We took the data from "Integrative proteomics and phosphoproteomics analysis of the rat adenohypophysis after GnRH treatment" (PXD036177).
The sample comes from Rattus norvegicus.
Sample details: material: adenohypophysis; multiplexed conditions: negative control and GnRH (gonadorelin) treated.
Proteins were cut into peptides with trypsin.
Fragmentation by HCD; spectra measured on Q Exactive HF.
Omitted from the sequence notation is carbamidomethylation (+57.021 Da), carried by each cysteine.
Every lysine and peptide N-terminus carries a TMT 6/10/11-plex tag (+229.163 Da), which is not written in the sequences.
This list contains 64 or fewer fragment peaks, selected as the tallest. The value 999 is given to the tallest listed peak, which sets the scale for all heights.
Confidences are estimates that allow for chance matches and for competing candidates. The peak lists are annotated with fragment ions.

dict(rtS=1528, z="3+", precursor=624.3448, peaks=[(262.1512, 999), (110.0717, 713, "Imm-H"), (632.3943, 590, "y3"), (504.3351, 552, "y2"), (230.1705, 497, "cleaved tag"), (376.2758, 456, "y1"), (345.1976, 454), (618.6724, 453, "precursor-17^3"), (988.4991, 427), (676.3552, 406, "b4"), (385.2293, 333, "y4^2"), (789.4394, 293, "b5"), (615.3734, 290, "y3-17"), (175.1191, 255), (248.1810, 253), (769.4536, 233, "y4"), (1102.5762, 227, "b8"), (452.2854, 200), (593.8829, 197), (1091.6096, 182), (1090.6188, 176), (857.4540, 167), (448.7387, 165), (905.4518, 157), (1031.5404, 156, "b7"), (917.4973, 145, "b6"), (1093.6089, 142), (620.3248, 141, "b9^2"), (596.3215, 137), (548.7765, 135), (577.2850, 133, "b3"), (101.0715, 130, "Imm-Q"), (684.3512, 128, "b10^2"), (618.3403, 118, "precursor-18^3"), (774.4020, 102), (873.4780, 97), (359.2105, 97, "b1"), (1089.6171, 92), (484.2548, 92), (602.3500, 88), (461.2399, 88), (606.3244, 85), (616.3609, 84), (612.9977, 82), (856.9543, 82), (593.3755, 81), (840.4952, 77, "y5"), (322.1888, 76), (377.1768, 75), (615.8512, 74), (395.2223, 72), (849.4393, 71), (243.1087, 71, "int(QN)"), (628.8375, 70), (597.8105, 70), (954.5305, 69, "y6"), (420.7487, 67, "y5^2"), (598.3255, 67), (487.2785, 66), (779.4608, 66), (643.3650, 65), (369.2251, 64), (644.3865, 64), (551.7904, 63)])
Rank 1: EMSVLQNAHQQK
Est. probability: 0.99
Formula: C74[13C]8H137N21[15N]2O24S
Theoretical neutral mass: 1870.0137 Da
Error: -0.6 ppm
Cleavages seen: 10 of 11
Observed mass: 1870.013 Da
Cleavage: one end was not made by the enzyme